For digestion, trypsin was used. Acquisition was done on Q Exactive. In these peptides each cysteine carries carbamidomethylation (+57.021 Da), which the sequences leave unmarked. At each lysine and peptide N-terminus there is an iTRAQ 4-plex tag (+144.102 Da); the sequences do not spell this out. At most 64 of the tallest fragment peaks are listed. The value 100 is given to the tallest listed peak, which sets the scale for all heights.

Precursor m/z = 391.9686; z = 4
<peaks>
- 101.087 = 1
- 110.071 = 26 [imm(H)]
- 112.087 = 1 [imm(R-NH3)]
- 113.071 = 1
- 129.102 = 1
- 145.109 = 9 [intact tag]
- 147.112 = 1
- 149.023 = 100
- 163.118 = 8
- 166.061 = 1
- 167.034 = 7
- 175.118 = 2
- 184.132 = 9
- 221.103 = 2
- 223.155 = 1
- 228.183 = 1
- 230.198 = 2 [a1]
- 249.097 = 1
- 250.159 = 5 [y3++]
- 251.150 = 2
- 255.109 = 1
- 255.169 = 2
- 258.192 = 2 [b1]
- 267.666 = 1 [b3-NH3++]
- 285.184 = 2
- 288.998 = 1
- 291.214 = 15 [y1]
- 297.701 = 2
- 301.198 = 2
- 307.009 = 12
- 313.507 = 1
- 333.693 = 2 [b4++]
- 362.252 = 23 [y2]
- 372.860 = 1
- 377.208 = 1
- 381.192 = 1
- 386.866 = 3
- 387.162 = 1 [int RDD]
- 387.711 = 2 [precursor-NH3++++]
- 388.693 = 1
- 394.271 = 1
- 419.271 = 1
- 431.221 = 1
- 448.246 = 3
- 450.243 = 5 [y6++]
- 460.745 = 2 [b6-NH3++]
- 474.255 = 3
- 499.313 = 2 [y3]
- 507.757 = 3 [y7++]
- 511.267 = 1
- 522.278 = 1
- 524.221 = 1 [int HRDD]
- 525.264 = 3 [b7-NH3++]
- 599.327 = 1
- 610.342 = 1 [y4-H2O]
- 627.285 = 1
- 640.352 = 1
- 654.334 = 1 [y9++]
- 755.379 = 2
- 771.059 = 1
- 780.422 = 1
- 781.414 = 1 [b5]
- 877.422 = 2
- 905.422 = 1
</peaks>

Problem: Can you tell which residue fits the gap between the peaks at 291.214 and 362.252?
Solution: It works out to 71.038, which fits alanine (A) (residue mass 71.037).

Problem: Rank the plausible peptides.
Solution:
1) LHRDDREHAK - 0.99

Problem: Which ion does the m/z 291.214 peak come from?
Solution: Identity of m/z 291.214: y1 - the last residue (K), charge 1+.

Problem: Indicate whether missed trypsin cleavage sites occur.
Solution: 2; cleavage was missed after R3 and R6.